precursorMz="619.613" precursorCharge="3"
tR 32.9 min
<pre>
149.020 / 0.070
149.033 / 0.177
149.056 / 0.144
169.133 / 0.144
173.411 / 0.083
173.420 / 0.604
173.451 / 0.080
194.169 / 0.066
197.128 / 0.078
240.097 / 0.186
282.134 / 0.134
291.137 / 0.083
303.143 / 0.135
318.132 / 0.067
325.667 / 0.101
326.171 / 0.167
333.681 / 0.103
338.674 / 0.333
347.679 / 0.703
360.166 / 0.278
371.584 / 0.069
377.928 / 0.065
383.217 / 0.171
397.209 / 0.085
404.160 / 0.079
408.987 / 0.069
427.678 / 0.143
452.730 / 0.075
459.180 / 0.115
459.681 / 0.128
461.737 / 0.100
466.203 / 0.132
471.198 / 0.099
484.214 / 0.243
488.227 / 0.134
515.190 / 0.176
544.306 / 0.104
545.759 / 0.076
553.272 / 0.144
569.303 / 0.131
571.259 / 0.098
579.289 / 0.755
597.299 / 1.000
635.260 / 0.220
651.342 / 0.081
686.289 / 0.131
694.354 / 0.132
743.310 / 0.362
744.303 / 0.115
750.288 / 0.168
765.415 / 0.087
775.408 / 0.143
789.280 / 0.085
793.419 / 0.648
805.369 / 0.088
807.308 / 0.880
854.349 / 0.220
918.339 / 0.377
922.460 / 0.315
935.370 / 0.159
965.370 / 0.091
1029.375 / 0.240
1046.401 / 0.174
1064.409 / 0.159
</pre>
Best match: SGTHTLPVEQGDM(ox)QGHF, probability 99%
PTMs: oxidation on M13
Formula: C78H117N23O28S
Calculated mass: 1855.8159 Da
Matched intensity: 70%
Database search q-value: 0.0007
Observed mass: 1855.817 Da
Cleavage: one end was not made by the enzyme
Residues the ladder does not order: S1-T5, H16-F17
Fragment assignments:
<pre>
149.020 / 0.070 n/a
149.033 / 0.177 n/a
149.056 / 0.144 n/a
169.133 / 0.144 internal PV-CO
173.411 / 0.083 n/a
173.420 / 0.604 n/a
173.451 / 0.080 n/a
194.169 / 0.066 n/a
197.128 / 0.078 internal PV
240.097 / 0.186 n/a
282.134 / 0.134 n/a
291.137 / 0.083 n/a
303.143 / 0.135 y2+
318.132 / 0.067 y5++
325.667 / 0.101 n/a
326.171 / 0.167 internal PVE
333.681 / 0.103 n/a
338.674 / 0.333 b7-H2O++
347.679 / 0.703 b7++
360.166 / 0.278 y3+
371.584 / 0.069 n/a
377.928 / 0.065 n/a
383.217 / 0.171 n/a
397.209 / 0.085 b8++
404.160 / 0.079 y7++
408.987 / 0.069 n/a
427.678 / 0.143 n/a
452.730 / 0.075 b9-H2O++
459.180 / 0.115 y8-H2O++
459.681 / 0.128 y8-H2O++ 13C
461.737 / 0.100 b9++
466.203 / 0.132 b5-H2O+
471.198 / 0.099 y4-NH3+
484.214 / 0.243 b5+
488.227 / 0.134 y4+
515.190 / 0.176 n/a
544.306 / 0.104 n/a
545.759 / 0.076 b11-NH3++
553.272 / 0.144 n/a
569.303 / 0.131 a6+
571.259 / 0.098 y5-CH4SO+
579.289 / 0.755 b6-H2O+
597.299 / 1.000 b6+
635.260 / 0.220 y5+
651.342 / 0.081 n/a
686.289 / 0.131 y6-CH4SO+
694.354 / 0.132 b7+
743.310 / 0.362 y7-CH4SO+
744.303 / 0.115 n/a
750.288 / 0.168 y6+
765.415 / 0.087 n/a
775.408 / 0.143 b8-H2O+
789.280 / 0.085 n/a
793.419 / 0.648 b8+
805.369 / 0.088 n/a
807.308 / 0.880 y7+
854.349 / 0.220 n/a
918.339 / 0.377 y8-NH3+
922.460 / 0.315 b9+
935.370 / 0.159 y8+
965.370 / 0.091 n/a
1029.375 / 0.240 n/a
1046.401 / 0.174 y9-H2O+
1064.409 / 0.159 y9+
</pre>

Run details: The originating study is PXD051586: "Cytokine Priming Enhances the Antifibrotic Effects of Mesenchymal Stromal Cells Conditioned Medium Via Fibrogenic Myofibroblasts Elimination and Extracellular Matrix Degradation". The sample analysed here came from Homo sapiens. Conditioned medium concentrated on 3 kDa filters, protein quantified by Bradford, trypsin digestion; label-free LC-MS/MS on Ultimate 3000 HPLC with Orbitrap Fusion; Mascot search against human SwissProt. Experimental condition: strain: adipose-derived mesenchymal stromal cells; material: conditioned medium; treatment: none (resting); extract: proteins retained on 3 kDa filter. Enzyme used for proteolysis: trypsin. Instrument: Orbitrap Fusion.